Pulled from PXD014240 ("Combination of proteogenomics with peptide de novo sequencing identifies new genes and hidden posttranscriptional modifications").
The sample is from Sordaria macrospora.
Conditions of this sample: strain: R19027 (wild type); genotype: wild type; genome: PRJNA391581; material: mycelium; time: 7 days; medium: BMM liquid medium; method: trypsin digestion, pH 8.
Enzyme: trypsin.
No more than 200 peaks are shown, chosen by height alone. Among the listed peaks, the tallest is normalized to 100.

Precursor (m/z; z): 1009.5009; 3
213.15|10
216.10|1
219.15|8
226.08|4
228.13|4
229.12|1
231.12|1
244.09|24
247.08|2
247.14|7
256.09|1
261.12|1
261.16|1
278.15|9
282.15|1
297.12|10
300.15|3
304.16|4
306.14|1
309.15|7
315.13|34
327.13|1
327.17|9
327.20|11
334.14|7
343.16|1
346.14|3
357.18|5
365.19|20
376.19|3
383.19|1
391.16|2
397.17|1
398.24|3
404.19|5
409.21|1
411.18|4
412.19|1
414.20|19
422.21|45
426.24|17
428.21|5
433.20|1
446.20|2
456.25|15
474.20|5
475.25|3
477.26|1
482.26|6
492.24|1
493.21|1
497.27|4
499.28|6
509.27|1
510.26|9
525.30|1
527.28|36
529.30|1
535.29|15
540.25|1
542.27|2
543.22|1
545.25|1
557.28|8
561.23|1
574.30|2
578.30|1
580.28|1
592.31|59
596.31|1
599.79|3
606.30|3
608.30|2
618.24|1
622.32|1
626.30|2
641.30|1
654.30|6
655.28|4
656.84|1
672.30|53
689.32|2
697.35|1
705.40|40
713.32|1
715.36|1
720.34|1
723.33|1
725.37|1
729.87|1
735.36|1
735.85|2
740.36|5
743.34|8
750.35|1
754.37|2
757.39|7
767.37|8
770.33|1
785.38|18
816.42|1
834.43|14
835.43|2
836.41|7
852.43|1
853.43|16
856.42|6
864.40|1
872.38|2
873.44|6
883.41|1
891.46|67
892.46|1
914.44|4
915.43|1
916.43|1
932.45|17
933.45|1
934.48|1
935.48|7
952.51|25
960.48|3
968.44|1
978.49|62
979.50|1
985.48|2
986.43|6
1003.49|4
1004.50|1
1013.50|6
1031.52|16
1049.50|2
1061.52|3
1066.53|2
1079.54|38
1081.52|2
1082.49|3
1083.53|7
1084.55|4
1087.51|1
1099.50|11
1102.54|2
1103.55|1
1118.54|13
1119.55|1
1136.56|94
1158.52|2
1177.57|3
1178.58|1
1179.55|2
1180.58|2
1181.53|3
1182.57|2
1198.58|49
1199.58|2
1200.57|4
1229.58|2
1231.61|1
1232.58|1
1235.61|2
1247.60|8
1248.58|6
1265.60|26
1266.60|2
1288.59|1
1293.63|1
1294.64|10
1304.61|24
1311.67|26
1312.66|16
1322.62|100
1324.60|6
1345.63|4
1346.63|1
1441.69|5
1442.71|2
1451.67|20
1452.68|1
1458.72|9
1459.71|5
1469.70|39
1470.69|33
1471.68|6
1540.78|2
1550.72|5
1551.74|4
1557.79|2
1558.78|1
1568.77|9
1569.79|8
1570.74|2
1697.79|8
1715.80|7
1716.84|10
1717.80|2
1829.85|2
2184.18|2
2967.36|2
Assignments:
216.10 int(NE-CO)
219.15 int(FV-CO)
226.08 int(NE-H2O)
228.13 int(IN)
229.12 int(DI)
231.12 int(VM)
244.09 int(NE)
247.08 int(MD)
247.14 int(FV)
261.16 int(IF)
278.15 y2
282.15 int(GEL-H2O)
297.12 int(NEA-H2O)
300.15 int(GEL)
304.16 int(VFG)
309.15 int(PTQ-H2O)
315.13 int(NEA)
327.17 int(PTQ)
327.20 b3
334.14 int(FGE)
346.14 int(VMD)
357.18 int(INE)
365.19 y3
376.19 int(DIF)
391.16 int(FGEG)
404.19 y4-H2O
409.21 y8-NH3^2
422.21 y4
426.24 int(PTQV)
428.21 int(INEA)
433.20 int(VFGE)
456.25 b4
475.25 int(DIFV)
499.28 a5
509.27 b5-H2O
510.26 b5-NH3
527.28 b5
535.29 y5
557.28 int(PTQVM)
574.30 y6-H2O
592.31 y6
672.30 int(PTQVMD)
705.40 y7
735.36 y15^2
816.42 y8-H2O
834.43 y8
835.43 y8+i
836.41 b8-NH3
873.44 y9-H2O
891.46 y9
892.46 y9+i
935.48 b9-NH3
952.51 b9
960.48 y10-H2O
978.49 y10
979.50 y10+i
1003.49 prec-H2O^3
1061.52 y11-H2O
1066.53 b10-NH3
1079.54 y11
1118.54 y12-H2O
1119.55 y12-H2O+i
1136.56 y12
1180.58 b11-H2O
1198.58 b11
1199.58 b11+i
1247.60 y13-H2O
1248.58 y13-NH3
1265.60 y13
1266.60 y13+i
1294.64 b12-NH3
1304.61 y14-H2O
1311.67 b12
1322.62 y14
1441.69 b13-NH3
1451.67 y15-H2O
1452.68 y15-H2O+i
1458.72 b13
1469.70 y15
1470.69 y15+i
1540.78 b14-NH3
1551.74 y16-NH3
1557.79 b14
1558.78 b14+i
1568.77 y16
Peptide call: VINEAPTQVMDIFVFGEGTSGELGLGSMK, probability 99%
Modified residues: none
Intensity explained: 76%
Bond coverage: 21 of 28
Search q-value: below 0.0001
Protein: RCC1-like domain-containing protein (SMACR_00722, A0A8S9A1E7)
Observed mass: 3025.481 Da
Order not shown by the fragments: V1-N3, P6-V9, M10-D11, M28-K29